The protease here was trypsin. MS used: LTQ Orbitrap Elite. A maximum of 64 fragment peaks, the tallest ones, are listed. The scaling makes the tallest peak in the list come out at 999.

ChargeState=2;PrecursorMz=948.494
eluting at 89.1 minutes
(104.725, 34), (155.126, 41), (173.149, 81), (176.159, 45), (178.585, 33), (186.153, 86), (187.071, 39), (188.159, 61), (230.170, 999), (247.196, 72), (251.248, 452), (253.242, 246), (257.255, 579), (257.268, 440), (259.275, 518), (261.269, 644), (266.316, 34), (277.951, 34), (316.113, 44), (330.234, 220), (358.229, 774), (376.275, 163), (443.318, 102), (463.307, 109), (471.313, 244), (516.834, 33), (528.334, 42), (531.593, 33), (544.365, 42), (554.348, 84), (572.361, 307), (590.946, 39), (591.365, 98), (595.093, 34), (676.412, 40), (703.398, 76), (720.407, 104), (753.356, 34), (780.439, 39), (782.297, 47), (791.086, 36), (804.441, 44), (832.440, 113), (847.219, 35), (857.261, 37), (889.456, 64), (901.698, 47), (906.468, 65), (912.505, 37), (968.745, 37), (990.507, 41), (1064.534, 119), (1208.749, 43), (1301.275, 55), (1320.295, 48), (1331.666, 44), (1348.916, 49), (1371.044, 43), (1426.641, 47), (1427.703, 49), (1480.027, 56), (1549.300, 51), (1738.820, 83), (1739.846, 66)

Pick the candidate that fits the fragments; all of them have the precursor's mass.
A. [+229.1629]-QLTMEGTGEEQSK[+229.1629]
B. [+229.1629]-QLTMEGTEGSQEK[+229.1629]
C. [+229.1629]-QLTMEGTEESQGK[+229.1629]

Answer: A

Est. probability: 99%
Interpreted peaks: 230.170 -> whole tag, 316.113 -> internal GEE, 330.234 -> a1+, 358.229 -> b1+, 376.275 -> y1+, 443.318 -> a2+, 463.307 -> y2+, 471.313 -> b2+, 544.365 -> a3+, 554.348 -> b3-H2O+, 572.361 -> b3+, 591.365 -> y3+, 703.398 -> b4+, 720.407 -> y4+, 832.440 -> b5+, 889.456 -> b6+, 906.468 -> y6+, 990.507 -> b7+, 1064.534 -> y8+